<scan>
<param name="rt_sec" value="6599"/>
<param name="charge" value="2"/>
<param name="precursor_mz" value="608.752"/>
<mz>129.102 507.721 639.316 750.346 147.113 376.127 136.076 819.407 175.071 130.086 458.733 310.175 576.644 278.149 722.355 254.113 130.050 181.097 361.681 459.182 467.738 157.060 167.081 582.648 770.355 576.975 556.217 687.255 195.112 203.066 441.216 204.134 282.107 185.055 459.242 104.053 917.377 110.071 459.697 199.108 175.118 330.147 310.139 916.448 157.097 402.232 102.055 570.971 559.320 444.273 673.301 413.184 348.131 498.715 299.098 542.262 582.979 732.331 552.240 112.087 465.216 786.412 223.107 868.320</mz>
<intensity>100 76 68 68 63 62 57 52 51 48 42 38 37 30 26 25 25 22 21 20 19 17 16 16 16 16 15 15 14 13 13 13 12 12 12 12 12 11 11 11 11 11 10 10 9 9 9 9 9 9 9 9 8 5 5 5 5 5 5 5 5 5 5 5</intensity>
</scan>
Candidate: DSPPT(ph)PTMYK
Certainty: very high, 99%
Modified residues: phosphorylation on T5 | Calculated mass: 1215.4883 Da | Intensity explained: 61% | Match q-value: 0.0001 | Protein: Palmitoyltransferase ZDHHC5 (ZDHHC5, Q9C0B5) | Protein positions: 344-353 | Protein's organism: Homo sapiens
Explained peaks: 104.053 (Imm-M) | 129.102 (y1-H2O+) | 130.086 (y1-NH3+) | 136.076 (Imm-Y) | 147.113 (y1+) | 175.071 (a2+) | 181.097 (internal PT-H2O) | 185.055 (b2-H2O+) | 195.112 (internal PP) | 199.108 (internal PT) | 203.066 (b2+) | 282.107 (b3-H2O+) | 310.175 (y2+) | 330.147 (internal PTM) | 361.681 (y6-H3PO4++) | 376.127 (internal PPT(ph)) | 441.216 (y3+) | 458.733 (y8-H3PO4++) | 498.715 (y8-H2O++) | 507.721 (y8++) | 542.262 (y4+) | 639.316 (y5+) | 722.355 (y6-H3PO4+) | 819.407 (y7-H3PO4+) | 917.377 (y7+)

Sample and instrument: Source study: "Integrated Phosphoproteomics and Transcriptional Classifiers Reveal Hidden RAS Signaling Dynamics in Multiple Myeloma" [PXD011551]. The sample derives from Homo sapiens. Sample conditions: health: multiple myeloma; strain: AMO-1; extract: phosphopeptide enrichment (Fe3+-IMAC). The digest was prepared with trypsin. Recorded with HCD fragmentation (instrument: Q Exactive Plus).